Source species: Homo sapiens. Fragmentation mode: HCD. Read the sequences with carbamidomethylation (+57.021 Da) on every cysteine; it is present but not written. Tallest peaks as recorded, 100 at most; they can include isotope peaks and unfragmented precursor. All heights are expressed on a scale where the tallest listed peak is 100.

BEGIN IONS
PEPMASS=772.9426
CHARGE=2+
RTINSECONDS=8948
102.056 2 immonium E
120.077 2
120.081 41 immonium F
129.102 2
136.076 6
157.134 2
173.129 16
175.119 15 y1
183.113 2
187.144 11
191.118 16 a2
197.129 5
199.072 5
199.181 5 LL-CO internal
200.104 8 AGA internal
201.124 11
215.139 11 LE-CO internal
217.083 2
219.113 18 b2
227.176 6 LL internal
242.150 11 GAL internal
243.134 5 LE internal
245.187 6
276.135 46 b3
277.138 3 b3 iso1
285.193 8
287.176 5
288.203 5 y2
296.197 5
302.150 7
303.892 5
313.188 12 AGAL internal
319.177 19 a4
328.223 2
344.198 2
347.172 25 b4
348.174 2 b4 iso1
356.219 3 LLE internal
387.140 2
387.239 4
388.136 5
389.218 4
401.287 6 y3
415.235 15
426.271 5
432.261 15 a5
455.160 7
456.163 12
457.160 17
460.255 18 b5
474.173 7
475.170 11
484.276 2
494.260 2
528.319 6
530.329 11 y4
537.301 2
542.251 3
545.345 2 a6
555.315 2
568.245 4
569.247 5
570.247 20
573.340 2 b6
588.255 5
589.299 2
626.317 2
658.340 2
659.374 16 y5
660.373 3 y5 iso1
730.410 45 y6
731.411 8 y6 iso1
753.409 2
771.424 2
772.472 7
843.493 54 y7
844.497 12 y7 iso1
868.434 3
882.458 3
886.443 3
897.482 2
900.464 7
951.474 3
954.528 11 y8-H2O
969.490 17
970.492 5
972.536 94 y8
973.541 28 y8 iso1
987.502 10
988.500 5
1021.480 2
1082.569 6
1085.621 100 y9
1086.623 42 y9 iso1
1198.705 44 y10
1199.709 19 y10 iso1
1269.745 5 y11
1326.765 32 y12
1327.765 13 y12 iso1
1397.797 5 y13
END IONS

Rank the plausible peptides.
1) FAGALLELAEELLR (prob. 0.99)